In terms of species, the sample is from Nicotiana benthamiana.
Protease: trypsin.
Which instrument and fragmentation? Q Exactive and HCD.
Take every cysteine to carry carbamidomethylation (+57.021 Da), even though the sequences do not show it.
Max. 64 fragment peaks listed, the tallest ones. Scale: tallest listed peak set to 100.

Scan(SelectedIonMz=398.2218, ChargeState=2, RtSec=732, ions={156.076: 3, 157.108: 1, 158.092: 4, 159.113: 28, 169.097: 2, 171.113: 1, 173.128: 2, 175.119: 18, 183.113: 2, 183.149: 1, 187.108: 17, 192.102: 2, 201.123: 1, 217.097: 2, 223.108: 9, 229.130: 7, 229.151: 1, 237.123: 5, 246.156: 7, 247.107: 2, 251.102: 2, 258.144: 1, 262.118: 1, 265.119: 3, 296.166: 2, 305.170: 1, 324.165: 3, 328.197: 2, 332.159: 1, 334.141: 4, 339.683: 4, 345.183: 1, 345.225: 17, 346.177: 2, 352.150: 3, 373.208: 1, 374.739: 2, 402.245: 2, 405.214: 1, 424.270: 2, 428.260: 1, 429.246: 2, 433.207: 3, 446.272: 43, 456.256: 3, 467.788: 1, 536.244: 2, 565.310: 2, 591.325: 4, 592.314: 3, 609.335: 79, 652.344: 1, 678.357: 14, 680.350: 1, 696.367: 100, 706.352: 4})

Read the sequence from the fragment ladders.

The precursor at m/z 398.2218 with charge 2+ has a neutral mass of 794.429 Da.

y ions: C-terminus first, starting mass water plus a proton (19.018):
y1 175.119: +156.101 = R
y2 246.156: +71.037 = A
y3 345.225: +99.069 = V
y4 446.272: +101.047 = T
y5 609.335: +163.063 = Y
y6 696.367: +87.032 = S
Mass difference, last y ion to MH+: 99.07 = V

Sequence matched: VSYTVAR (theoretical mass 794.429 Da).

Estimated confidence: firm, 99%
Marked peaks: 157.11 (y1-H2O) | 158.09 (y1-NH3) | 159.11 (a2) | 169.10 (b2-H2O) | 171.11 (internal VA) | 173.13 (internal TV-CO) | 175.12 (y1) | 183.11 (internal TV-H2O) | 187.11 (b2) | 201.12 (internal TV) | 223.11 (internal SY-CO) | 229.13 (y2-NH3) | 237.12 (internal YT-CO) | 246.16 (y2) | 247.11 (internal YT-H2O) | 251.10 (internal SY) | 265.12 (internal YT) | 296.17 (y5-H2O(2+)) | 305.17 (y5(2+)) | 328.20 (y3-NH3) | 332.16 (b3-H2O) | 334.14 (internal SYT-H2O) | 339.68 (y6-H2O(2+)) | 345.23 (y3) | 352.15 (internal SYT) | 428.26 (y4-H2O) | 429.25 (y4-NH3) | 433.21 (b4-H2O) | 446.27 (y4) | 591.33 (y5-H2O) | 592.31 (y5-NH3) | 609.34 (y5) | 678.36 (y6-H2O) | 696.37 (y6)